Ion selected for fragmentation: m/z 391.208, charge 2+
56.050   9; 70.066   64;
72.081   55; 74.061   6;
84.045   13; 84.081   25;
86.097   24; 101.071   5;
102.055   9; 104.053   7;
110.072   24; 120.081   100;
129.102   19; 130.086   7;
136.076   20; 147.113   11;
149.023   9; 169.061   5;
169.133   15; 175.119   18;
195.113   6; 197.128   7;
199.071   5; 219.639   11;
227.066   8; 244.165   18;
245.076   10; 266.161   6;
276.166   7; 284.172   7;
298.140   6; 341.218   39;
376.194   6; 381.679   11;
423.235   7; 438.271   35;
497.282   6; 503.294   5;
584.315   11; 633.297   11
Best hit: EDVPPPK
Probability correct: 99%
Chemical formula: C35H56N8O12 | Calculated monoisotopic mass: 780.4018 Da | Explained intensity: 53% | Cleavages seen: 5 of 6 | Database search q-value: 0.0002 | Protein match: Coxsackievirus and adenovirus receptor homolog (Cxadr, P97792) | Position in protein: 279-285 | Species: Mus musculus | Neutral mass: 780.401 Da | Residues whose order the peaks leave open: E1-D2
Labelled peaks:
147.113	y_1
244.165	y_2
341.218	y_3
438.271	y_4
219.639	y_4^2+
245.076	b_2
129.102	y_1-18
130.086	y_1-17
227.066	b_2-18
102.055	a_1
169.133	VP-28 internal
195.113	PP internal
197.128	VP internal
70.066	P immonium
72.081	V immonium
84.045	E-18 immonium
84.081	K-17 immonium

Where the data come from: The sample originates from Mus musculus. Conditions of this sample: material: whole brain; genotype: microglia-specific Grb2 knockout (Cx3cr1-Cre Grb2 fl/fl); health: hydrocephalus. Cleaved with trypsin. Data were collected with HCD fragmentation on Q Exactive Plus.